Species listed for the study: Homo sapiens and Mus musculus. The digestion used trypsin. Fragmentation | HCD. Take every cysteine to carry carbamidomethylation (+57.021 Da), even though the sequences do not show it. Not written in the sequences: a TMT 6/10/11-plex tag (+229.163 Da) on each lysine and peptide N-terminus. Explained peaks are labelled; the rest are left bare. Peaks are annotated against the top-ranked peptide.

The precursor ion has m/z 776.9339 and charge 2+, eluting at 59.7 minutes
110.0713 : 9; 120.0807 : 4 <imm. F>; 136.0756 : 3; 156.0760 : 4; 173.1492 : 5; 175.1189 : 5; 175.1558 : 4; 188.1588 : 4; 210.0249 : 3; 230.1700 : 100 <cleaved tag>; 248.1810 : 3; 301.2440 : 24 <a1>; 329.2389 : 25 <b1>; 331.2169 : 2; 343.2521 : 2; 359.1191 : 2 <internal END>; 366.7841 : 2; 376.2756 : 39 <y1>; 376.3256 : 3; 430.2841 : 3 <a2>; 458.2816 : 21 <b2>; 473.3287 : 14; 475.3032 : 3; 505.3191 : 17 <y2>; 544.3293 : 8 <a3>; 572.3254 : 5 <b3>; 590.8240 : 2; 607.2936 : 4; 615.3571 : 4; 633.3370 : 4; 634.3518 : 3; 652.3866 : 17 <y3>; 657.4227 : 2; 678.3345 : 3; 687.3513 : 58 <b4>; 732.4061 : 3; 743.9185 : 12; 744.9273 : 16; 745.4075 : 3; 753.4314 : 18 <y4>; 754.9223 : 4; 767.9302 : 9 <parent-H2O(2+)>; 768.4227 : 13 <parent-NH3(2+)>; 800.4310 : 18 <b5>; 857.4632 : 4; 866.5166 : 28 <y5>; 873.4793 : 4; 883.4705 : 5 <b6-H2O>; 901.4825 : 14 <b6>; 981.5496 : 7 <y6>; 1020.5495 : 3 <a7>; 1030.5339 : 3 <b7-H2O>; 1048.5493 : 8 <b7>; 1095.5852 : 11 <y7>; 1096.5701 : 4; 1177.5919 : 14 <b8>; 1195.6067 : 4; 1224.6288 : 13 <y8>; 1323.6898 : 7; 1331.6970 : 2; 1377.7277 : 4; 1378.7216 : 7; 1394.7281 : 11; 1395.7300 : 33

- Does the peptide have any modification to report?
  None.

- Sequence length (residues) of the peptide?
  Its length is 9 residues.

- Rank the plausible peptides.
  - VENDLTFEK, high